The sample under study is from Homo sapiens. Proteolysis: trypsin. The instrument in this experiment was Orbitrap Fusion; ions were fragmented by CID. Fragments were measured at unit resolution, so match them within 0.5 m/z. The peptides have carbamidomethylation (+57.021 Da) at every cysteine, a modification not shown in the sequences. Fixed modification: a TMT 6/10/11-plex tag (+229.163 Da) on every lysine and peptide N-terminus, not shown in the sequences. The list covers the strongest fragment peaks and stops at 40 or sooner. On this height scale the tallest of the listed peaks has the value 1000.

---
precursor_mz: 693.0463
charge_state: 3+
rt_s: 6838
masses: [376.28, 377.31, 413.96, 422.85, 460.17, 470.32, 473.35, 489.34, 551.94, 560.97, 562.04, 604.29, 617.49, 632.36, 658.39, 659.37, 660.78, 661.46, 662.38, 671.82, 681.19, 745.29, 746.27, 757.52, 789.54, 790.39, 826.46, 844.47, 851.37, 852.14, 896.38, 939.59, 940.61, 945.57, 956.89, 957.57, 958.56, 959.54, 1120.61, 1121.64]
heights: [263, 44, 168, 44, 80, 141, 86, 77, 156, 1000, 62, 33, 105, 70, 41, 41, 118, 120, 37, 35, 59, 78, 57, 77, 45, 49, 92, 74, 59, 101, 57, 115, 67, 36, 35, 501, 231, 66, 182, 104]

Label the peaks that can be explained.
376.28 [y1] | 489.34 [y2] | 604.29 [y3] | 661.46 [y4] | 789.54 [y5] | 1120.61 [y8] | 560.97 [y8++] | 617.49 [y9++] | 660.78 [y10++] | 658.39 [b4] | 757.52 [b5] | 844.47 [b6] | 957.57 [b7] | 851.37 [b14++] | 551.94 [y8-H2O++] | 826.46 [b6-H2O] | 939.59 [b7-H2O] | 470.32 [b7-H2O++] | 377.31 [y1 isotope] | 662.38 [y4 isotope] | 940.61 [b7-H2O isotope] | 958.56 [b7 isotope] | 1121.64 [y8 isotope]

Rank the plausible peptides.
VEAEVSLPSM(ox)QGDLK
Conf.: 90%
Not ruled out: VEADLSLPSM(ox)QGDLK (prob. 10%)

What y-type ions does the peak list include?
y1, y2, y3, y4, y5, y8, y9 and y10.

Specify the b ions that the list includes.
b4, b5, b6, b7 and b14.